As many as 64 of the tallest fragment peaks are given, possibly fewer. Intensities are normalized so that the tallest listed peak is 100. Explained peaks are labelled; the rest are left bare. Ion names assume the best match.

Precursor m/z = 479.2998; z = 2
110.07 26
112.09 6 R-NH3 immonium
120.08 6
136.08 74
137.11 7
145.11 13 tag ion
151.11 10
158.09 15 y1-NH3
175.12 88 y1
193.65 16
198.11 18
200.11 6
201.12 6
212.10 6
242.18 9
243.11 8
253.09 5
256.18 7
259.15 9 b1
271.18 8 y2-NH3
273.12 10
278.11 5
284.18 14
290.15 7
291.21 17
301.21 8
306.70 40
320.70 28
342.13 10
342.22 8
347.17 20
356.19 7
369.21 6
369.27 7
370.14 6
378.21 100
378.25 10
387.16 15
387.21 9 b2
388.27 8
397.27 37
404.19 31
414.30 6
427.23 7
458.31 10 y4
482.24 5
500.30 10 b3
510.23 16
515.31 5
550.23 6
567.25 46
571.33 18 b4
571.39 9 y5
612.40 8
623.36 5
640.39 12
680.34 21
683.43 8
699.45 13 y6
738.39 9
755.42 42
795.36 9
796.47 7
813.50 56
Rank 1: [iTRAQ4plex]-NQLAVLR - very strong
Modified residues: an iTRAQ 4-plex tag on the N-terminus; Molecular formula: C39[13C]3H76N13[15N]O11; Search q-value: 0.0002; Source protein: Charged multivesicular body protein 3 (Chmp3, Q9CQ10); Position in protein: 93-99; Measured neutral mass: 956.585 Da

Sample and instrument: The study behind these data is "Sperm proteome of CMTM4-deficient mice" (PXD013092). The sample material stems from Mus musculus. Sample conditions: material: sperm; itraq mix: Cmtm4 knockout and wild type. The digesting enzyme was trypsin. The experiment used Q Exactive as its mass spectrometer.